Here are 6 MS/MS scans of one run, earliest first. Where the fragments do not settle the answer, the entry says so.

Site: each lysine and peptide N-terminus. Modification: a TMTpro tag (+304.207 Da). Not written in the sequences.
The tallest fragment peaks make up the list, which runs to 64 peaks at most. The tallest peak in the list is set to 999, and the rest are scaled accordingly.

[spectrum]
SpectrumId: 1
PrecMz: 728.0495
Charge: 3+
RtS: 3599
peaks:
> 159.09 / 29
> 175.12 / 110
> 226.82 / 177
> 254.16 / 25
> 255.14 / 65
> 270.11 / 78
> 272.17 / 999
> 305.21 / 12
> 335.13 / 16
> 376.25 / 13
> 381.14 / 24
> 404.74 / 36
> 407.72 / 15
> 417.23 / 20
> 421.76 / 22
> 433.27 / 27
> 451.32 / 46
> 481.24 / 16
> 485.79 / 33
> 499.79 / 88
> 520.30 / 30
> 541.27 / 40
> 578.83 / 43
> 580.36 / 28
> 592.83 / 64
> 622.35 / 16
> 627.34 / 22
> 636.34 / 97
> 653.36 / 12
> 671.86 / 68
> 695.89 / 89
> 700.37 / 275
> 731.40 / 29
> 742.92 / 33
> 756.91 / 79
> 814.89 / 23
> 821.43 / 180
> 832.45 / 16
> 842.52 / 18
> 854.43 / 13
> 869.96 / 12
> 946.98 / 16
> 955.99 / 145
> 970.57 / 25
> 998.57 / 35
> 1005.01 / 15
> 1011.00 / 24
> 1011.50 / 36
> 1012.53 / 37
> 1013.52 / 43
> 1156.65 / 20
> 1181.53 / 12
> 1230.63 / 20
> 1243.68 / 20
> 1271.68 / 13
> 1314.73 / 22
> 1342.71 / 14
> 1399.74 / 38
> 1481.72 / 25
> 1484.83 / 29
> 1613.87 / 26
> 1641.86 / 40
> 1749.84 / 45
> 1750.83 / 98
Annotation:
ion	m/z
Imm-W	159.09
y1	175.12
y2-H2O	254.16
y2-NH3	255.14
internal PGD	270.11
y2	272.17
tag ion	305.21
b6^2	499.79
y5	541.27
b7^2	592.83
b8-H2O^2	627.34
b8^2	636.34
b9^2	671.86
b10^2	700.37
b11^2	756.91
b12^2	821.43
b13^2	869.96
b15-H2O^2	946.98
b15^2	955.99
a6	970.57
b6	998.57
a8	1243.68
b8	1271.68
a9	1314.73
b9	1342.71
b10	1399.74
a12	1613.87
b12	1641.86
Rank 1: RAD(-h2o)QIQWSAGIEPGDPR - 80%

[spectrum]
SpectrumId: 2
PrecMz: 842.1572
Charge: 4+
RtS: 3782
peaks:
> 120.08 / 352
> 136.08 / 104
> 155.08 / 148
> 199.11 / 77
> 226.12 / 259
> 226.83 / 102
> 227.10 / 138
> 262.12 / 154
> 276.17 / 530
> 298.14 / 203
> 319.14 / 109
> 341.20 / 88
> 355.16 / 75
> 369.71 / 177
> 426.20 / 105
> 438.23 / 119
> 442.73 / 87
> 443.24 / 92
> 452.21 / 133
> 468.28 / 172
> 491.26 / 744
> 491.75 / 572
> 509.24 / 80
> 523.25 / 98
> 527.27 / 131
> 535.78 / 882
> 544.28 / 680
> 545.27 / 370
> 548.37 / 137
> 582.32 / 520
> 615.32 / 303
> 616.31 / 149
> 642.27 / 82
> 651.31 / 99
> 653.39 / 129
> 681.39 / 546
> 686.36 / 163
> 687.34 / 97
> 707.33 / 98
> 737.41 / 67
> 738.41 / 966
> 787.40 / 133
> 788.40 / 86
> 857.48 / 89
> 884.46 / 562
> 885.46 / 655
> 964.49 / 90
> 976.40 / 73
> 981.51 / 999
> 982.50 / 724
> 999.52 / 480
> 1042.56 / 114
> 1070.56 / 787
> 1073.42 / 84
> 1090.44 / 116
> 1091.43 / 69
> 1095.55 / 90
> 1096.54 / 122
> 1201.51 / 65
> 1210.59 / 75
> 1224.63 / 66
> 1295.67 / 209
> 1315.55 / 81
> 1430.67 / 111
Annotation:
ion	m/z
Imm-F	120.08
Imm-Y	136.08
internal PG	155.08
internal PT	199.11
internal APG	226.12
internal PE	227.10
internal FN	262.12
y2	276.17
internal APE	298.14
internal GFN	319.14
internal GAPE	355.16
internal PEAGA	426.20
internal PPTAA	438.23
y9^2	442.73
internal PGAPE	452.21
b1	468.28
y10^2	491.26
internal PGAPEA	523.25
y5	544.28
b2	582.32
y6	615.32
a3	653.39
b3	681.39
y7	686.36
b4	738.41
y8	787.40
y9	884.46
y10-NH3	964.49
y10	981.51
b6-NH3	982.50
b6	999.52
a7	1042.56
b7	1070.56
y11	1096.54
y12	1210.59
b9	1224.63
b10	1295.67
y14	1430.67
Rank 1: YNVGFNAPGAPEAGATNGYNN(deam)PPTAAPGNTR - 50% or YNVGFNAPGAPEAGATN(deam)GYNNPPTAAPGNTR - 25% or YNVGFNAPGAPEAGATNGYN(deam)NPPTAAPGNTR - 20%

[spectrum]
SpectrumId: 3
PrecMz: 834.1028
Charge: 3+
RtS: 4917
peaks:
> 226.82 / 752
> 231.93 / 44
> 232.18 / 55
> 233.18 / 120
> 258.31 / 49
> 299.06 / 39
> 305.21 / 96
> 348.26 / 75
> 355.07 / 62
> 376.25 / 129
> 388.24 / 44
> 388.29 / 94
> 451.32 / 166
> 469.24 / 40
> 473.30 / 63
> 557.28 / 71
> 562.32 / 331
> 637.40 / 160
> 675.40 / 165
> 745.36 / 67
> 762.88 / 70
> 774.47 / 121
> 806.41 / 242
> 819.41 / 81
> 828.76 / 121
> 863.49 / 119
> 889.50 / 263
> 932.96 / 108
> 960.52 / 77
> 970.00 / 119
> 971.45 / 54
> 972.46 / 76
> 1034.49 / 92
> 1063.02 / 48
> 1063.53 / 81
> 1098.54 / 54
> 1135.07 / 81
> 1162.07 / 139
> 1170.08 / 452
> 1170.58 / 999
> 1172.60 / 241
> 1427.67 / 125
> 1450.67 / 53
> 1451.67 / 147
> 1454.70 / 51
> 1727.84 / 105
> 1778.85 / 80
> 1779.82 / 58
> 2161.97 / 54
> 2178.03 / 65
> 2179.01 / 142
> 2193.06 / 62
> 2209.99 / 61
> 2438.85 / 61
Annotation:
ion	m/z
tag ion	305.21
a1	348.26
b1	376.25
y1	451.32
b3	562.32
y2	637.40
b4	675.40
b5	774.47
y11^2	806.41
y4	863.49
b6	889.50
b7	960.52
y14^2	970.00
y16^2	1063.02
y16^2 isotope	1063.53
y9	1427.67
Rank 1: AADLVDALGQENNPEWK, carrying a sodium ion in place of a proton (+21.982 Da) at an undetermined site - 90%

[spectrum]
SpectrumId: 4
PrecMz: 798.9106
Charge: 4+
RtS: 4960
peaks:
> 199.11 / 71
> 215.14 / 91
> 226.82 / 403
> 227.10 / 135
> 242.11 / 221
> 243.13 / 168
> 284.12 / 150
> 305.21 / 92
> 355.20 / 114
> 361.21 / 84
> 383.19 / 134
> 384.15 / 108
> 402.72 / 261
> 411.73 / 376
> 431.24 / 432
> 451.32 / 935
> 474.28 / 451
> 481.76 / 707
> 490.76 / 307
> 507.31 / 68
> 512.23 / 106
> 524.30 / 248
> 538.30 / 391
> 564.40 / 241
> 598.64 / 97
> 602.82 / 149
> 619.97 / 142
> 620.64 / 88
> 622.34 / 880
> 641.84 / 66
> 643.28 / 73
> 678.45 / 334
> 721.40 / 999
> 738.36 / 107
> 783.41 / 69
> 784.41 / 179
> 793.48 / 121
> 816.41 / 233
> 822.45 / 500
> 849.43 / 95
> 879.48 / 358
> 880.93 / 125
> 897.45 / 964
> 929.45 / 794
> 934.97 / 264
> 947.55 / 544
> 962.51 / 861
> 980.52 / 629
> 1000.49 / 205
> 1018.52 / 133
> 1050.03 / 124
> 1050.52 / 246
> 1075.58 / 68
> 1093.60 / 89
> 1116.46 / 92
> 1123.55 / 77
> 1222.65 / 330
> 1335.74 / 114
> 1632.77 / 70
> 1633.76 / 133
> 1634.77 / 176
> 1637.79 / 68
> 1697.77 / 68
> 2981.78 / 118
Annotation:
ion	m/z
internal PE-CO	199.11
internal TI	215.14
internal PE	227.10
internal IE	243.13
internal PEG	284.12
tag ion	305.21
internal PEGV	383.19
internal PGDN	384.15
y1	451.32
y6^2	474.28
b2	507.31
y2	564.40
b3	622.34
y3	678.45
b4	721.40
y10^2	738.36
y12-CH4SO^2	784.41
y4	793.48
y12^2	816.41
b5	822.45
b6	879.48
y13^2	880.93
y14-CH4SO^2	897.45
y14^2	929.45
y6	947.55
b7-H2O	962.51
b7	980.52
y16-CH4SO^2	1018.52
y16^2	1050.52
b8	1093.60
b9	1222.65
b10	1335.74
Rank 1: TTDVTGTIELPEGVEMVM(ox)PGDNIK + a sodium ion in place of a proton (+21.982 Da) (site open) - 85%

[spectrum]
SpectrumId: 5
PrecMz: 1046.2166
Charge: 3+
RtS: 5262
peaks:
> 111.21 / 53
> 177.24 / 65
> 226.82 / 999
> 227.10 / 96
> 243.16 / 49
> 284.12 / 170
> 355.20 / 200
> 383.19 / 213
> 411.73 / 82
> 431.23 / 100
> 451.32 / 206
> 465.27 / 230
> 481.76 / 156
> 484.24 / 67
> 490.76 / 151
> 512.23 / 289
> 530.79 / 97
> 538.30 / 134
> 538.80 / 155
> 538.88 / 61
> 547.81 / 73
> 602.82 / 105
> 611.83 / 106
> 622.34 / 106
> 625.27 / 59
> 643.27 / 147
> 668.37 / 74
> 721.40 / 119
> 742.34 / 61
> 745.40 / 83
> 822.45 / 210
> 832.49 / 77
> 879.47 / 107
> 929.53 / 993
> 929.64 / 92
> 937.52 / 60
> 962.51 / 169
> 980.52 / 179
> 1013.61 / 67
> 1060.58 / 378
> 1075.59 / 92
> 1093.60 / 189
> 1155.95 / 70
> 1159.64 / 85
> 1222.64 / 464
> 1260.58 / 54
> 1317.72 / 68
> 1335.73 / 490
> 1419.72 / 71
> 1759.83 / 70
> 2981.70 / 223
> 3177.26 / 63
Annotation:
ion	m/z
internal PE	227.10
internal PEG	284.12
internal PEGV	383.19
y1	451.32
y6^2	465.27
internal PEGVE	512.23
y7^2	530.79
b3	622.34
internal PEGVEM	643.27
b4	721.40
b5	822.45
y5	832.49
b6	879.47
y6	929.53
b7-H2O	962.51
b7	980.52
y7	1060.58
b8-H2O	1075.59
b8	1093.60
y8	1159.64
b9	1222.64
b10-H2O	1317.72
b10	1335.73
y10	1419.72
Rank 1: TTDVTGTIELPEGVEMVMPGD(-h2o)NIK - 85%

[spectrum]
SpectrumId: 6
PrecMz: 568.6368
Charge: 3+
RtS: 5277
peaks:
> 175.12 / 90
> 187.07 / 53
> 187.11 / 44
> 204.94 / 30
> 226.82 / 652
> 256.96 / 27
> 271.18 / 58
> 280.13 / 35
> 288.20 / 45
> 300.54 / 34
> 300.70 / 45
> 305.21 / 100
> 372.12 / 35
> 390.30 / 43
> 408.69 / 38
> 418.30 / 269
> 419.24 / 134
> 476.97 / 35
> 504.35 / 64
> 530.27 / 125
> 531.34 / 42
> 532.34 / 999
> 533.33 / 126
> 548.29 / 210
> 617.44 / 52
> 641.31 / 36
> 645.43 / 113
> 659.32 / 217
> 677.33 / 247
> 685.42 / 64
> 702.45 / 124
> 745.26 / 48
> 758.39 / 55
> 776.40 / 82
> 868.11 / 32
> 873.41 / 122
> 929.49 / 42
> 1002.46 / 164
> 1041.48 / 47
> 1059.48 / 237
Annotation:
ion	m/z
y1	175.12
internal GE	187.07
y2-NH3	271.18
y2	288.20
tag ion	305.21
a1	390.30
b1	418.30
y3	419.24
a2	504.35
y4-H2O	530.27
b2	532.34
y4	548.29
a3	617.44
b3	645.43
y5-H2O	659.32
y5	677.33
b4-NH3	685.42
b4	702.45
y6-H2O	758.39
y6	776.40
y7	873.41
y8	1002.46
y9	1059.48
Rank 1: LNIGED(-h2o)VEEMLR - 65% or LNIGEDVE(-h2o)EMLR - 20%

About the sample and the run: The enzyme used for digestion was trypsin. The peptides were measured on Orbitrap Fusion Lumos.